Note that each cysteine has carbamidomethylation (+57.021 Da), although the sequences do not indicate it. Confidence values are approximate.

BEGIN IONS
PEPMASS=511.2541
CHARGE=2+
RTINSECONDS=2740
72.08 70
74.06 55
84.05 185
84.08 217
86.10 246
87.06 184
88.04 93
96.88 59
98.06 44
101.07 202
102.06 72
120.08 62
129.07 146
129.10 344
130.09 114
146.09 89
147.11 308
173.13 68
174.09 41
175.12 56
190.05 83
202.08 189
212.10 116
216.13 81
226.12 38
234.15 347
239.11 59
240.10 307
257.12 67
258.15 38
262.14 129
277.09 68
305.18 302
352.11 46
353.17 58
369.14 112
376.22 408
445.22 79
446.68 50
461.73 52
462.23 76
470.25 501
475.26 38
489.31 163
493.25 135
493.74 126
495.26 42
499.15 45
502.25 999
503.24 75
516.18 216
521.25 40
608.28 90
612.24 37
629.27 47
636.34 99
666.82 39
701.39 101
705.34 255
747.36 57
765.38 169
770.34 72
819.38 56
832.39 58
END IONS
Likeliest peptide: QQEM[Oxidation]IAASK
Match probability: 99%
Other candidates: -
Calculated mass: 1020.4910 Da | Precursor mass error: +2.6 ppm | Matched intensity: 59% | Bonds covered: 7 of 8 | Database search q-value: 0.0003 | Protein match: ATP-dependent RNA helicase ROK1 (ROK1, P45818) | Residues: 542-550 | Residues whose order the peaks leave open: none
Fragment matches:
| m/z | ion |
|---|---|
| 147.11 | y1 |
| 234.15 | y2 |
| 305.18 | y3 |
| 376.22 | y4 |
| 489.31 | y5 |
| 636.34 | y6 |
| 765.38 | y7 |
| 257.12 | b2 |
| 129.10 | y1-H2O |
| 130.09 | y1-NH3 |
| 216.13 | y2-H2O |
| 701.39 | y7-CH4SO |
| 239.11 | b2-H2O |
| 240.10 | b2-NH3 |
| 369.14 | b3-NH3 |
| 516.18 | b4-NH3 |
| 629.27 | b5-NH3 |
| 101.07 | a1 |
| 502.25 | prec-H2O^2 |
| 277.09 | int. EM[Oxidation] |
| 84.05 | immonium E-H2O |
| 84.08 | immonium K-NH3 |
| 86.10 | immonium L/I |
| 102.06 | immonium E |

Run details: Derived from Saccharomyces cerevisiae. enzyme=trypsin. Measured on Q Exactive (HCD).